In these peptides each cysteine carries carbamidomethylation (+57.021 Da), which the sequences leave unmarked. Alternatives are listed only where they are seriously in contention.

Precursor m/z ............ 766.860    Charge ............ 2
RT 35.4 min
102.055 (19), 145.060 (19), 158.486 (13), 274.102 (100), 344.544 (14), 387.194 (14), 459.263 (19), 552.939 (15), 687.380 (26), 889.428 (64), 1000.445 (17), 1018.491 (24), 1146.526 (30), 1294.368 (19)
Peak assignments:
* 274.102 = b3
* 889.428 = y8
* 1146.526 = y10
* 687.380 = y6
* 102.055 = imm(E)
* 145.060 = b2
* 459.263 = y4
* 387.194 = b4
Top candidate: SGEIEQSDIDNAVR, 90%
Elemental formula: C61H101N19O27
Explained intensity: 74%
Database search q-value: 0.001
Order taken from the database: S1-G2, E5-Q6, S7-D8, I9-D10, N11-R14

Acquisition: Digested with trypsin. Which instrument? Q Exactive.